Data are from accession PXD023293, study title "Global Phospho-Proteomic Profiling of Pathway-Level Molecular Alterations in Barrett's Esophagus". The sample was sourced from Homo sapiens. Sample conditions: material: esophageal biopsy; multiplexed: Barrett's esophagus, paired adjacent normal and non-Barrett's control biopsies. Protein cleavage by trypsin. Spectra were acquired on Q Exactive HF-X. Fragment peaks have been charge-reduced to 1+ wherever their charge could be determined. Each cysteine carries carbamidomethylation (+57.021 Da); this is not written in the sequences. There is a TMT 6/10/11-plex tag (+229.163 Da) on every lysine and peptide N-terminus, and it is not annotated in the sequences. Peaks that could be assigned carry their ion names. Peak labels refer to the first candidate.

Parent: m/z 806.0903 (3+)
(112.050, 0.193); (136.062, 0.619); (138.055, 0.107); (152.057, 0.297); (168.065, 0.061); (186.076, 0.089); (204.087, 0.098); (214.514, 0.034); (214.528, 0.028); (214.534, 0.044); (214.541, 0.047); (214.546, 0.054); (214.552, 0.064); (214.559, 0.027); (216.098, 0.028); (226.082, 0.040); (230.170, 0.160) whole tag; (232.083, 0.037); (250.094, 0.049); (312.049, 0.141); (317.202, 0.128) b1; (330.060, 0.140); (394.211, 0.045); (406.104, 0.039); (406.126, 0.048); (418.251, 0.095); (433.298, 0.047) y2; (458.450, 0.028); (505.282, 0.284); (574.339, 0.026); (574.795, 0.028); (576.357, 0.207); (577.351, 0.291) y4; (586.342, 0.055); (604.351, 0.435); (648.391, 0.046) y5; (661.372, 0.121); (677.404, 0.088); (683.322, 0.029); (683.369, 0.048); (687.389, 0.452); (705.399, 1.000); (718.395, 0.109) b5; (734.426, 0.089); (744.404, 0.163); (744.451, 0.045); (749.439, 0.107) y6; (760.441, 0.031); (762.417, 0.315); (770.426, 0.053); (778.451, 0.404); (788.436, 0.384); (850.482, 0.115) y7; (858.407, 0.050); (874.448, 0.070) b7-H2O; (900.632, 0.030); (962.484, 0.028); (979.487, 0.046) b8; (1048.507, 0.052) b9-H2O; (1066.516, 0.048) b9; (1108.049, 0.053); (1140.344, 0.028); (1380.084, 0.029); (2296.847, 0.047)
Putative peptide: SVSSQSSSSVSSQVTTAGSGK, probability 0.90
Elemental formula: C92[13C]8H172N26[15N]2O40 | Monoisotopic mass: 2415.2495 Da | Precursor error: -0.2 ppm | Explained intensity: 15% | Bond coverage: 9 of 20 | Source protein: CDKN2A-interacting protein (CDKN2AIP, Q9NXV6) | Position in protein: 209-229 | Taxon: Homo sapiens | Precursor neutral mass: 2415.249 Da